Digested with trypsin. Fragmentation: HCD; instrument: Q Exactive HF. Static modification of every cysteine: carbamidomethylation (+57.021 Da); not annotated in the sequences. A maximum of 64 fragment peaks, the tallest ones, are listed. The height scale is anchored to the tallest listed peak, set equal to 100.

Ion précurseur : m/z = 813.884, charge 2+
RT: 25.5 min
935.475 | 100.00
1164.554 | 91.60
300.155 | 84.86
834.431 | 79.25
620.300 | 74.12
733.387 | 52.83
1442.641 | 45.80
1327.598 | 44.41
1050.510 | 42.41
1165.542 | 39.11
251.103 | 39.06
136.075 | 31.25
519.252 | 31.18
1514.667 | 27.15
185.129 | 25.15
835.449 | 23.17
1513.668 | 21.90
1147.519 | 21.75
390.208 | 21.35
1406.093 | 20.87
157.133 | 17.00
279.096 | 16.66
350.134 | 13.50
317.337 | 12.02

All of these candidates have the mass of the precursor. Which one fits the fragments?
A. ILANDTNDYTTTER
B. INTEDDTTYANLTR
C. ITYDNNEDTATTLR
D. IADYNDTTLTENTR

Option: D; peptide: IADYNDTTLTENTR. Matches among the b and y ions: 1 for A, 1 for B, 1 for C and 13 for D.

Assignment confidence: very high, 99%
Explained peaks: 136.08 is immonium Y; 157.13 is a(2); 185.13 is b(2); 251.10 is int. DY-CO; 279.10 is int. DY; 300.16 is b(3); 350.13 is int. ADY; 390.21 is y(3); 519.25 is y(4); 620.30 is y(5); 733.39 is y(6); 834.43 is y(7); 935.48 is y(8); 1050.51 is y(9); 1147.52 is y(10)-NH3; 1164.55 is y(10); 1327.60 is y(11); 1442.64 is y(12); 1513.67 is y(13); 1514.67 is y(13) isotope